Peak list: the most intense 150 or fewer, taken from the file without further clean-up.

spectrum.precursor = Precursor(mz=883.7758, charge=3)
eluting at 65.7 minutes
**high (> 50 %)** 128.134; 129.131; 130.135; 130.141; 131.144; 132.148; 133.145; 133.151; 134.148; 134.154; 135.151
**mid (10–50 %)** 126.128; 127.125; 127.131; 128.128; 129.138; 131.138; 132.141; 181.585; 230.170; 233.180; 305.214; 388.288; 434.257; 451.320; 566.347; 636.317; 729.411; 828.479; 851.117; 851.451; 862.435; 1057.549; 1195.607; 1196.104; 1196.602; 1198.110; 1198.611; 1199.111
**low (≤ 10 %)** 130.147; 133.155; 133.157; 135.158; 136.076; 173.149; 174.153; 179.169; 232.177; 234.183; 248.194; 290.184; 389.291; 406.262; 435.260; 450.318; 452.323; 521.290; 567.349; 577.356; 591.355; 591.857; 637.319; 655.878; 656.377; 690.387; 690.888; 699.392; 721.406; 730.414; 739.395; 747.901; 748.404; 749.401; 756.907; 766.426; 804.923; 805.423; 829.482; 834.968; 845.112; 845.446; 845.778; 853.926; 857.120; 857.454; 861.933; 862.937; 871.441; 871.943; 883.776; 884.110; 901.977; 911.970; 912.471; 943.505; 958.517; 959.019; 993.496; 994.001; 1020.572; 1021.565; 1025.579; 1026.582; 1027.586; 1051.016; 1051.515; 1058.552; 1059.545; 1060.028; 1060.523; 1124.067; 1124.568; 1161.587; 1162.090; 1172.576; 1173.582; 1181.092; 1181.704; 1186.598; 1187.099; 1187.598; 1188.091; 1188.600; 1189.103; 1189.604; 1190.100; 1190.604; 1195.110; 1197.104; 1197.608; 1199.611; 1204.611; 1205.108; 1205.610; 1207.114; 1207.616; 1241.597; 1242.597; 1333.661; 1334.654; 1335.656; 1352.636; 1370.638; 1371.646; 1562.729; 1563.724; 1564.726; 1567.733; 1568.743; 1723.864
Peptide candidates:
1. (+304.21)-ESDIK(+304.21)ES(+79.97)DNDVYDK(+304.21) - near certain
Monoisotopic mass: 2648.3040 Da; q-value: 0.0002; Organism: Plasmodium falciparum
Identified fragments:
* 126.128 = tag reporter
* 127.125 = tag reporter
* 127.131 = tag reporter
* 128.128 = tag reporter
* 128.134 = tag reporter
* 129.131 = tag reporter
* 129.138 = tag reporter
* 130.135 = tag reporter
* 130.141 = tag reporter
* 130.147 = tag reporter
* 131.138 = tag reporter
* 131.144 = tag reporter
* 132.141 = tag reporter
* 132.148 = tag reporter
* 133.145 = tag reporter
* 133.151 = tag reporter
* 133.155 = tag reporter
* 133.157 = tag reporter
* 134.148 = tag reporter
* 134.154 = tag reporter
* 135.151 = tag reporter
* 135.158 = tag reporter
* 136.076 = imm. Y
* 305.214 = cleaved tag
* 406.262 = a1
* 434.257 = b1
* 435.260 = b1 M+1
* 451.320 = y1
* 452.323 = y1 M+1
* 521.290 = b2
* 566.347 = y2
* 567.349 = y2 M+1
* 591.355 = b5²⁺
* 591.857 = b5²⁺ M+1
* 636.317 = b3
* 637.319 = b3 M+1
* 655.878 = b6²⁺
* 656.377 = b6²⁺ M+1
* 690.387 = b7-H3PO4²⁺
* 690.888 = b7-H3PO4²⁺ M+1
* 721.406 = a4
* 729.411 = y3
* 730.414 = y3 M+1
* 747.901 = b8-H3PO4²⁺
* 748.404 = b8-H3PO4²⁺ M+1
* 749.401 = b4
* 804.923 = b9-H3PO4²⁺
* 805.423 = b9-H3PO4²⁺ M+1
* 828.479 = y4
* 829.482 = y4 M+1
* 851.117 = precursor-H3PO4³⁺
* 851.451 = precursor-H3PO4³⁺ M+1
* 862.435 = b10-H3PO4²⁺
* 862.937 = b10-H3PO4²⁺ M+1
* 883.776 = precursor³⁺
* 884.110 = precursor³⁺ M+1
* 901.977 = y10-H3PO4²⁺
* 911.970 = b11-H3PO4²⁺
* 912.471 = b11-H3PO4²⁺ M+1
* 943.505 = y5
* 958.517 = y11-H3PO4²⁺
* 959.019 = y11-H3PO4²⁺ M+1
* 993.496 = b12-H3PO4²⁺
* 994.001 = b12-H3PO4²⁺ M+1
* 1051.016 = b13-H3PO4²⁺
* 1051.515 = b13-H3PO4²⁺ M+1
* 1057.549 = y6
* 1058.552 = y6 M+1
* 1172.576 = y7
* 1173.582 = y7 M+1
* 1181.704 = b5
* 1241.597 = y8-H3PO4
* 1242.597 = y8-H3PO4 M+1
* 1370.638 = y9-H3PO4
* 1371.646 = y9-H3PO4 M+1
* 1723.864 = b10-H3PO4

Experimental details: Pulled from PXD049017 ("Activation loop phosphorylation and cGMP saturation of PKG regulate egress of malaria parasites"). Origin (species): Plasmodium falciparum 3D7. Conditions of this sample: strain: 3D7; material: schizonts; treatment: compound 2 for 2 h then washout for 15 min; extract: phosphopeptides (SMOAC TiO2 and Fe-NTA), high pH reversed-phase fraction; tmt mix: PKG-GFP control, pkg T695A and pkg T695E lines (rapamycin treated), 3 biological x 2 technical replicates; fraction: 4. Proteolysis was carried out with trypsin. MS instrument: Orbitrap Eclipse | fragmentation: HCD.